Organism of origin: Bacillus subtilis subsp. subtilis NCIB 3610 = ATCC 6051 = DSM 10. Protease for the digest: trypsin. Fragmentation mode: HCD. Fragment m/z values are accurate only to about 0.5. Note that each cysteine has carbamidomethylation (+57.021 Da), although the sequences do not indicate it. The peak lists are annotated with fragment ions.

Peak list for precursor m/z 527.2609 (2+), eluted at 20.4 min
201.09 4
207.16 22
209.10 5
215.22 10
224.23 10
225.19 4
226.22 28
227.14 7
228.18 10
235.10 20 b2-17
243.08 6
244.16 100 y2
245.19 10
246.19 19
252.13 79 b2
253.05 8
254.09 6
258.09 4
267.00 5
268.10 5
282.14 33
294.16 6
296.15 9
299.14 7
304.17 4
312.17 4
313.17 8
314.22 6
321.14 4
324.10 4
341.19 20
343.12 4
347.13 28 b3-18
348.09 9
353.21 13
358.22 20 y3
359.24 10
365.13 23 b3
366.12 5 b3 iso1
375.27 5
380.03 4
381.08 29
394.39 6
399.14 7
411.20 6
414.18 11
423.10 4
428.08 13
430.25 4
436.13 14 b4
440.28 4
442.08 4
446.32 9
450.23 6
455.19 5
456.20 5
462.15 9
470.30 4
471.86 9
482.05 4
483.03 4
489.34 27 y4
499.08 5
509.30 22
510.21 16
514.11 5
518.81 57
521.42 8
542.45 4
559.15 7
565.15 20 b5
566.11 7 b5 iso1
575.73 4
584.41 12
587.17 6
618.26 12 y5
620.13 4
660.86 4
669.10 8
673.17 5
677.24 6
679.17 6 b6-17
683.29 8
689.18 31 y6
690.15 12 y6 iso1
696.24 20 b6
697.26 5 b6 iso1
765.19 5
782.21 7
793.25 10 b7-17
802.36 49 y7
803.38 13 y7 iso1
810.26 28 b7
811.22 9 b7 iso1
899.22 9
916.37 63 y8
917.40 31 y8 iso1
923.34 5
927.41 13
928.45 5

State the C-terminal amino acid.
Lysine (K).

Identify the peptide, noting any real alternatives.
HNLAEMNPK 99%